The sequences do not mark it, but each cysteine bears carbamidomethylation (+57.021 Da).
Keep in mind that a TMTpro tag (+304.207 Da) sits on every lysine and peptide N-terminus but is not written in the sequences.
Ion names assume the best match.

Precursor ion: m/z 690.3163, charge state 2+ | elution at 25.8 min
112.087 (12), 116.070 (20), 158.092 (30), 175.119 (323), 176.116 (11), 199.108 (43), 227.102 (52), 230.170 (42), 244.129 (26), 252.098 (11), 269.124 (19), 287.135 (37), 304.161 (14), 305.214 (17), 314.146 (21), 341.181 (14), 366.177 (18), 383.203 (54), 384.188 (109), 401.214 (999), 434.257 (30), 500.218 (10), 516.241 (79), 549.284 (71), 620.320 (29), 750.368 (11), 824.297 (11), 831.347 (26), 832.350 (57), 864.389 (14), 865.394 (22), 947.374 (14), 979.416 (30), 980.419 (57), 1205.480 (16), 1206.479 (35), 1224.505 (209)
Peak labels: 175.119 -> y1; 304.161 -> y2; 401.214 -> y3; 516.241 -> y4; 831.347 -> y7; 434.257 -> b1; 549.284 -> b2; 620.320 -> b3; 864.389 -> b5; 979.416 -> b6; 158.092 -> y1-NH3; 287.135 -> y2-NH3; 383.203 -> y3-H2O; 384.188 -> y3-NH3; 199.108 -> internal PE-CO; 227.102 -> internal PE; 112.087 -> imm(R-NH3); 305.214 -> cleaved tag
Top candidate: EDAEDDPER
Chance of being right: 0.99
Formula: C49[13C]7H87N13[15N]2O25
Intensity explained: 76%
Bond coverage: 7 of 8
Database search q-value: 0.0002
From protein: Nuclear pore complex protein Nup107 (Nup107, Q8BH74)
Order not fixed by the main ion series: E4-D5

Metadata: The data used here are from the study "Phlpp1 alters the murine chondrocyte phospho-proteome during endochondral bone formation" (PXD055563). Species of origin: Mus musculus. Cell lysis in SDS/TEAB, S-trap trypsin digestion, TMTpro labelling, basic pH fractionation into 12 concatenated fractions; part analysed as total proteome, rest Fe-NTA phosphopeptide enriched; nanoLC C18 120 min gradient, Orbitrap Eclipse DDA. Sample details: material: chondrocytes; extract: total protein (unenriched); fraction: 08. Protease used: trypsin.